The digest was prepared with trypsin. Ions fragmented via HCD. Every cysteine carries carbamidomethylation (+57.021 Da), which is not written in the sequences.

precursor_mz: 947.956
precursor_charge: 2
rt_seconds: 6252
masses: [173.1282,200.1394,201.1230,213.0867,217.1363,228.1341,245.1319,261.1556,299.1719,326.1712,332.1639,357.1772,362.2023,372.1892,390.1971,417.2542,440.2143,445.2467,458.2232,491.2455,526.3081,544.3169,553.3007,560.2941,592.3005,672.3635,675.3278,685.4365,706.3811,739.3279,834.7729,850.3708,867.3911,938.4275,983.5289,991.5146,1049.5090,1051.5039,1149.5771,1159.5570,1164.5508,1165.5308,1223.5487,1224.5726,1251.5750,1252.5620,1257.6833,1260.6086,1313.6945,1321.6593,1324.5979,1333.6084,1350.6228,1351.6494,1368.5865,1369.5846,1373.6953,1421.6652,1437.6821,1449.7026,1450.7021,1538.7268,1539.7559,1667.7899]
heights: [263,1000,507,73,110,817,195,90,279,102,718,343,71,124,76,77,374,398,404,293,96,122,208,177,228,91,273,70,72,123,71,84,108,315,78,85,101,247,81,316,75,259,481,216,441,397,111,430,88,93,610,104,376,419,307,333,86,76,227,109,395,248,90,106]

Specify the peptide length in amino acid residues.
It contains 17 residues.

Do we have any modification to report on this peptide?
Yes: oxidation on M12.

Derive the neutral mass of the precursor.
First m/z − 1.00728, then × 2: 1893.897 Da.

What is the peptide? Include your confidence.
NIETLTGDLAQM(ox)TTENK
Confidence in the match: 0.99

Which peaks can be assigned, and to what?
mz,ion
261.1556,y2
390.1971,y3
491.2455,y4
592.3005,y5
739.3279,y6
867.3911,y7
938.4275,y8
1051.5039,y9
1223.5487,y11
1324.5979,y12
1437.6821,y13
1538.7268,y14
1667.7899,y15
228.1341,b2
357.1772,b3
458.2232,b4
672.3635,b6
372.1892,y3-H2O
675.3278,y6-CH4SO
850.3708,y7-NH3
1159.5570,y11-CH4SO
1260.6086,y12-CH4SO
1373.6953,y13-CH4SO
440.2143,b4-H2O
553.3007,b5-H2O
200.1394,a2

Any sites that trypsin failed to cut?
Missed cleavages: none.

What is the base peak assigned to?
Assignment for m/z 200.1394: a2, i.e. the first 2 residues (NI), charge 1+, minus CO.

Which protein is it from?
Organic solvent ABC transporter substrate-binding protein (B9G79_03770, A0A1Z3N5J6, Bdellovibrio bacteriovorus), residues 177 to 193; the same sequence is also encoded elsewhere (other genes: 2).

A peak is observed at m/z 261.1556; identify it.
m/z 261.1556 represents y2, namely the last 2 residues (NK), charge 1+.